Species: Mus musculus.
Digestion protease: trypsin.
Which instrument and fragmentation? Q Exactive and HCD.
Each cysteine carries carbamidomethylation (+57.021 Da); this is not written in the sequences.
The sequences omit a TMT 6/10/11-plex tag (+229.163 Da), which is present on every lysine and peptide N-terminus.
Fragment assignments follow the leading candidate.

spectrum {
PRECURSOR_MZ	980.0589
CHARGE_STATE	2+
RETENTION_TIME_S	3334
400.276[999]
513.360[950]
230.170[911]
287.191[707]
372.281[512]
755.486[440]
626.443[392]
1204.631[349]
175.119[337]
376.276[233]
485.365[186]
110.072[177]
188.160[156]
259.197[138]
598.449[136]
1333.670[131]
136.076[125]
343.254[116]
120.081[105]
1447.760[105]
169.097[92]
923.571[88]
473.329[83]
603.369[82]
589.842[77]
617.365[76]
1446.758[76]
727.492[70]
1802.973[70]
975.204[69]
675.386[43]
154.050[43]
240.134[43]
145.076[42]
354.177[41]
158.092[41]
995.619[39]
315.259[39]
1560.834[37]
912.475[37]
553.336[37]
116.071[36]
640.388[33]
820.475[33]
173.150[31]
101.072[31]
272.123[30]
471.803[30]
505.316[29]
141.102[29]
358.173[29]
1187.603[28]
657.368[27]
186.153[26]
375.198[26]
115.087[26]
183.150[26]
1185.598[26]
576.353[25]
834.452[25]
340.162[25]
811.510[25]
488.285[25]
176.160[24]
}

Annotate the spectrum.
| m/z | ion |
|---|---|
| 175.119 | y(1) |
| 375.198 | y(3) |
| 488.285 | y(4) |
| 1204.631 | y(11) |
| 1333.670 | y(12) |
| 1446.758 | y(13) |
| 287.191 | b(1) |
| 400.276 | b(2) |
| 513.360 | b(3) |
| 626.443 | b(4) |
| 755.486 | b(5) |
| 923.571 | b(7) |
| 158.092 | y(1)-NH3 |
| 358.173 | y(3)-NH3 |
| 1187.603 | y(11)-NH3 |
| 259.197 | a(1) |
| 372.281 | a(2) |
| 485.365 | a(3) |
| 598.449 | a(4) |
| 727.492 | a(5) |
| 141.102 | internal PA-CO |
| 169.097 | internal PA |
| 240.134 | internal PAA |
| 354.177 | internal PAAN |
| 136.076 | imm Y |
| 230.170 | intact tag |
| 1447.760 | y(13) 13C |

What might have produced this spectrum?
* GLLIEPAANSYLLAER | very high, 99%

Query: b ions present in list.
b1, b2, b3, b4, b5 and b7.

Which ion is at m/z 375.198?
That's y(3) at m/z 375.198, in other words the last 3 residues (AER), charge 1+.